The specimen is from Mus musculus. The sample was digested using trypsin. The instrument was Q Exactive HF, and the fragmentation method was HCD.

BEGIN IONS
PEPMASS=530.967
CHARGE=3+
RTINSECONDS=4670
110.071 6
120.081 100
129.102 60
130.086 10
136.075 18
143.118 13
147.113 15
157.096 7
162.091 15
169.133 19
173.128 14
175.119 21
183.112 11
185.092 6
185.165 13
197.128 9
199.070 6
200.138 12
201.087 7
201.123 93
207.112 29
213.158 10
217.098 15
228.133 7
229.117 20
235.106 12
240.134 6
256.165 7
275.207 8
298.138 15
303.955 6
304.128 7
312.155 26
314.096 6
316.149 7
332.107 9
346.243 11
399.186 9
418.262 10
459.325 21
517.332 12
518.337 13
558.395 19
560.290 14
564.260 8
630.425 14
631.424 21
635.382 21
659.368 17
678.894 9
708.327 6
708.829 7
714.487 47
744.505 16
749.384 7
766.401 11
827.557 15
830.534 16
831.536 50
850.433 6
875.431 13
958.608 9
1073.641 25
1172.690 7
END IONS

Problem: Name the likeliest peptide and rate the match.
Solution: FSSPVDMLGVVLAKK (prob. 0.99)

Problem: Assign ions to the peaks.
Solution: {"y(1) +K": 147.113, "y(2) +K": 275.207, "y(3) +A": 346.243, "y(4) +L": 459.325, "y(5) +V": 558.395, "y(7) +GV": 714.487, "y(8) +L": 827.557, "y(9) +M": 958.608, "y(10) +D": 1073.641, "y(11) +V": 1172.690, "y(12)(2+) +P": 635.382, "y(13)(2+) +S": 678.894, "b(2) +FS": 235.106, "y(1)-H2O": 129.102, "y(1)-NH3": 130.086, "b(2)-H2O": 217.098, "b(3)-H2O": 304.128, "a(2)": 207.112, "internal-GVV": 256.165, "internal-PVD": 312.155, "internal-SPVD": 399.186, "imm(F)": 120.081}
Probable co-eluting peptide: DLSLIVTGLK, 2+, precursor 529.82. Ions: b(2) 229.117, b(3) 316.149, y(4) 418.262, y(5) 517.332, y(8) 830.534